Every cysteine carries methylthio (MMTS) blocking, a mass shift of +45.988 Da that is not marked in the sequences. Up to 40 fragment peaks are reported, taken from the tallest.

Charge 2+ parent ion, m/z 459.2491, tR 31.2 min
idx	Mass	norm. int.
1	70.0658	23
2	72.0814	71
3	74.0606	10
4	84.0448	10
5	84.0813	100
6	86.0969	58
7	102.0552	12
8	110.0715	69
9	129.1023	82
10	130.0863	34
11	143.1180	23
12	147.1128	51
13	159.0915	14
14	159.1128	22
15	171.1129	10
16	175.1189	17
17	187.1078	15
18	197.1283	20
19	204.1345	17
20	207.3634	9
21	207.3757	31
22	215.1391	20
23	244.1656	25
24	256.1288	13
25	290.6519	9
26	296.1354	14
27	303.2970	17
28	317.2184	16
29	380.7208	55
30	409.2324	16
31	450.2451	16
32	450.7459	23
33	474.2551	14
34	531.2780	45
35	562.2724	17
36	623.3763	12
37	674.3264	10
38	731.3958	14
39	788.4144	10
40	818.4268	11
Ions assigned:
147.1128 → y1 +K
531.2780 → y5
731.3958 → y7 +SL
818.4268 → y8 +S
187.1078 → b2 +VS
129.1023 → y1-H2O
130.0863 → y1-NH3
256.1288 → b3-H2O
159.1128 → a2
450.2451 → p-H2O++
70.0658 → imm. P
72.0814 → imm. V
84.0448 → imm. E-H2O
84.0813 → imm. K-NH3
86.0969 → imm. L/I
102.0552 → imm. E
Candidate: VSSLPASEK [almost certain, 99%]
Formula: C39H68N10O15
Precursor mass error: -3.2 ppm
Bonds covered: 4 of 8
Protein match: A-kinase anchor protein 9 (Akap9, Q70FJ1)
Organism: Mus musculus
Precursor neutral mass: 916.484 Da

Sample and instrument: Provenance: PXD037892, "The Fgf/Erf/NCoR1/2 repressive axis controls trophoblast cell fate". Origin (species): Mus musculus. Anti-FLAG M2 co-immunoprecipitation from nuclear extracts of Tbl1x-3xFlag trophoblast stem cells; on-bead trypsin/LysC digestion; nano RSLC coupled to Orbitrap Fusion Lumos or Q Exactive HF. Recorded for this sample: strain: TSGFP trophoblast stem cell line; material: trophoblast stem cells; genotype: Tbl1x-3xFlag overexpression; treatment: PD0325901; dose: 3 µM; extract: anti-FLAG co-immunoprecipitation of nuclear extract, on-bead digest; method: Q Exactive HF. Peptides were generated by digestion with trypsin. Peptides were fragmented with HCD.